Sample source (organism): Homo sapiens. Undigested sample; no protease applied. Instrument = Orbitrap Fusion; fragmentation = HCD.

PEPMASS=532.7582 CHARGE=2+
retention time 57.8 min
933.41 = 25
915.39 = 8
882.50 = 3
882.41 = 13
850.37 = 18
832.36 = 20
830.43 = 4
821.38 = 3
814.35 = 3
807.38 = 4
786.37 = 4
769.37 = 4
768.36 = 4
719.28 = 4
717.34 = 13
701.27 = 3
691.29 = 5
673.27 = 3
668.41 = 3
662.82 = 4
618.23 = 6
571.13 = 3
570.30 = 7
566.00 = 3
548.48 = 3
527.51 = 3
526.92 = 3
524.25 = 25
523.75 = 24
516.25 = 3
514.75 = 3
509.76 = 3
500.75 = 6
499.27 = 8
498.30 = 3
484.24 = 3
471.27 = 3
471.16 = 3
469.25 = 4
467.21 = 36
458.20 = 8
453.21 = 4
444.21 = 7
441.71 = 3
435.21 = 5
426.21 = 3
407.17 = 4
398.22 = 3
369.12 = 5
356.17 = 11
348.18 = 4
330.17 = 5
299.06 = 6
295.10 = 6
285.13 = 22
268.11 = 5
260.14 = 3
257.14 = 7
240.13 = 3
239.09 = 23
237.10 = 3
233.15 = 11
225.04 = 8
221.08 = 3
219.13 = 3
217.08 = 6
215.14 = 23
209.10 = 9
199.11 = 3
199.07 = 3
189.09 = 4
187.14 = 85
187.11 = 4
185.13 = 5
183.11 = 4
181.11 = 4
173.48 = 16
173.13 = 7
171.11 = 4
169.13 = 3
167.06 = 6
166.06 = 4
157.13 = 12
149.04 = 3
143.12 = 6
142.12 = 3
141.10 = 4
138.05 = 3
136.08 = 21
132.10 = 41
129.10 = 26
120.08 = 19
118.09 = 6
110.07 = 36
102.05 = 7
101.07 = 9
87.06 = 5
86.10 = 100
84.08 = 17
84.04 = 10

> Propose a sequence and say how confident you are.
TLFHAM(+15.99)DTL
Assignment confidence: firm

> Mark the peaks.
86.10: imm L/I, 110.07: imm H, 120.08: imm F, 132.10: y1, 181.11: internal-HA-CO, 187.14: a2, 189.09: internal-DT-CO, 199.07: internal-DT-H2O, 209.10: internal-HA, 215.14: b2, 217.08: internal-DT, 233.15: y2, 257.14: internal-FH-CO, 285.13: internal-FH, 330.17: y3-H2O, 348.18: y3, 356.17: internal-FHA, 398.22: internal-LFH, 458.20: b8-H2O++, 467.21: b8++, 469.25: internal-LFHA, 471.16: internal-HAM(+15.99)D, 471.27: a4, 499.27: b4, 500.75: parent-CH4SO++, 523.75: parent-H2O++, 524.25: parent-NH3++, 570.30: b5, 717.34: b6, 768.36: b7-CH4SO, 814.35: b7-H2O, 832.36: b7, 850.37: y7, 915.39: b8-H2O, 933.41: b8